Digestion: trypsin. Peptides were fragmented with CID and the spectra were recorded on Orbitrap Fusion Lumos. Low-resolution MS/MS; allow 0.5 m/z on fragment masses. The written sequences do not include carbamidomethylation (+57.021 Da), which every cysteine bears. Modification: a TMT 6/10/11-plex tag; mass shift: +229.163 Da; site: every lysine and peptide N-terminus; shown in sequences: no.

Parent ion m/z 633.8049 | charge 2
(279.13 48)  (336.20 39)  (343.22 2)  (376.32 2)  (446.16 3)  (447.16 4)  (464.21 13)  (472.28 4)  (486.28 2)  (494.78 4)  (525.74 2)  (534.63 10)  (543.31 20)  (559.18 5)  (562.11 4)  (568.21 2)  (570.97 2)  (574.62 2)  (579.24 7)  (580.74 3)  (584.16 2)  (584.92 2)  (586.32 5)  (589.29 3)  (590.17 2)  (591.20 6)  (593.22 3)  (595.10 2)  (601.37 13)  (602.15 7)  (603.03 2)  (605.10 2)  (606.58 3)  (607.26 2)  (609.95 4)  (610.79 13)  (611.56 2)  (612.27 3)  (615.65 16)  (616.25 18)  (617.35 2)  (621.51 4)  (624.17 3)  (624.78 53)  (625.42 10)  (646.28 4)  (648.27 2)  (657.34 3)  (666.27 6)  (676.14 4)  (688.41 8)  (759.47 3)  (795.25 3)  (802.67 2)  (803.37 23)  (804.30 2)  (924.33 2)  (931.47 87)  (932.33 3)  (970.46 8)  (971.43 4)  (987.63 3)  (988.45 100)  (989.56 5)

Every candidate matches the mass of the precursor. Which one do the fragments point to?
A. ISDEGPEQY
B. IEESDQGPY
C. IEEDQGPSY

The answer is B.

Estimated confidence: 99%
Fragment annotation: b7 at 988.45 | b6 at 931.47 | p-18^2+ at 624.78 | y2 at 279.13 | y3 at 336.20 | b5 at 803.37 | b3 at 601.37 | y4 at 464.21 | b4 at 688.41 | b7-18 at 970.46 | y5 at 579.24 | y6 at 666.27 | b7 isotope at 989.56 | y4-17 at 447.16 | b2 at 472.28 | b6 isotope at 932.33 | y4-18 at 446.16 | y7 at 795.25 | y6-18 at 648.27 | y8 at 924.33 | b5 isotope at 804.30 | b1 at 343.22